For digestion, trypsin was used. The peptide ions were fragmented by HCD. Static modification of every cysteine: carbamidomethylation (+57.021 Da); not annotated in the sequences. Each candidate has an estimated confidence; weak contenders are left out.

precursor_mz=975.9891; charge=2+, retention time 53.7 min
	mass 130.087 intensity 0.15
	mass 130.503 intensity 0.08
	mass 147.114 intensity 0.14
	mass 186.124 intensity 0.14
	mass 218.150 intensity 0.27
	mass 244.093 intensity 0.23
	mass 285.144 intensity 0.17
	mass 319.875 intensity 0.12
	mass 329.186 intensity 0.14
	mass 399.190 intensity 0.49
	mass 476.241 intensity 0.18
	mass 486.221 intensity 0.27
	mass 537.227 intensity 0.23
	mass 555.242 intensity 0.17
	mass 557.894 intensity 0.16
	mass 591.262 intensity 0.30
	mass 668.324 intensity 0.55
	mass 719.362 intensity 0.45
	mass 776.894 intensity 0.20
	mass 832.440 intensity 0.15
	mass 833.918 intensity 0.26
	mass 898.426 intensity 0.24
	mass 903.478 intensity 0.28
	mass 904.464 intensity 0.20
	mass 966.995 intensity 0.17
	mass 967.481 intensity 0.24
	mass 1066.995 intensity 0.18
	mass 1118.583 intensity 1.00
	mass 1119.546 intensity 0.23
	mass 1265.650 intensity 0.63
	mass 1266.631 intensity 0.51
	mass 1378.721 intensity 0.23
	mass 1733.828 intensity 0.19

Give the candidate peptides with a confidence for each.
(ac)-LENSSLFSQALKDEEAK
Conf.: confident, 99%
Lower-ranked matches: none

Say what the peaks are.
y10+ = 1118.583 | y11+ = 1265.650 | b6-H2O+ = 668.324 | b3+ = 399.190 | y6+ = 719.362 | y5+ = 591.262 | y8+ = 903.478 | y2+ = 218.150 | b4+ = 486.221 | y15++ = 833.918 | p-NH3++ = 967.481 | y16++ = 898.426 | int(EN) = 244.093 | b10+ = 1119.546 | y12+ = 1378.721 | y14++ = 776.894 | b15+ = 1733.828 | y4+ = 476.241 | p-H2O++ = 966.995 | b5-H2O+ = 555.242 | b2+ = 285.144 | y7+ = 832.440 | y1-NH3+ = 130.087 | y1+ = 147.114 | y3-H2O+ = 329.186

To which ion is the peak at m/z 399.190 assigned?
The peak at m/z 399.190 is the ion b3+, which here means the first 3 residues (LEN), charge 1+.

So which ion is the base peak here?
The identity of the m/z 1118.583 peak is y10+: the last 10 residues (SQALKDEEAK), charge 1+.

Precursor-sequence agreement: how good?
+2.8 ppm, based on a calculated m/z of 975.9864.